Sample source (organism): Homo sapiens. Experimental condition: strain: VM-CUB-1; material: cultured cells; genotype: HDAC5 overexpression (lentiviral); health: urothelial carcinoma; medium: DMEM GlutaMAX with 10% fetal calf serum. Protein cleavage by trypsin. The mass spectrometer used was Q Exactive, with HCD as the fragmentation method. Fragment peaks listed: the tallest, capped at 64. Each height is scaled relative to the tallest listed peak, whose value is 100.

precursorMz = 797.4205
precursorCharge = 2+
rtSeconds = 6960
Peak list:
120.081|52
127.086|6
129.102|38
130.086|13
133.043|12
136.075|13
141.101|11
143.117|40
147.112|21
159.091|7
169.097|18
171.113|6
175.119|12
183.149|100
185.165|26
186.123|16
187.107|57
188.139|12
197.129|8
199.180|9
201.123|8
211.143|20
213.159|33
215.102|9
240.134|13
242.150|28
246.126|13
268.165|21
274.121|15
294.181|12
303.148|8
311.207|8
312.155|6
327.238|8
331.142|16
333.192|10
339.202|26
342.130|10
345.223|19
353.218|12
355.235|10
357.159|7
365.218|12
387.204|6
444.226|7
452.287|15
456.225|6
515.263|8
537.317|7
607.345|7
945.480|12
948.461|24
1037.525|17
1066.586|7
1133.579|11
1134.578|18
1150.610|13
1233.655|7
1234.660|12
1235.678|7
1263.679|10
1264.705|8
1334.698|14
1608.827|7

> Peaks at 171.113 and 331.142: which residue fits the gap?
Gap: 160.029 | Match: cysteine (C) with carbamidomethylation | Residue mass: 160.031

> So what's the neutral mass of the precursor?
Computed: 1592.826 Da. Method: (m/z − 1.00728) × 2.

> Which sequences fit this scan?
1. [+57.0215]-LC[+57.0215]LISTFLEDGIR: 85%

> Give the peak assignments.
120.081 = imm(F) | 143.117 = a1 | 345.223 = y3 | 1134.578 = b9 | 1037.525 = y9 | 331.142 = b2 | 1150.610 = y10 | 133.043 = imm(C(cam)) | 175.119 = y1 | 1133.579 = y10-NH3 | 1263.679 = y11 | 303.148 = a2 | 444.226 = b3 | 171.113 = b1 | 387.204 = int C[+57.0215]LI

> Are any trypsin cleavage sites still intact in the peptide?
No missed sites.

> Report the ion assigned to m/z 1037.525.
mz=1037.525; ion=y9; description=the last 9 residues (STFLEDGIR), charge 1+

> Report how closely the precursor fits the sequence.
The calculated value is m/z 797.4189, and the resulting error is +2.0 ppm.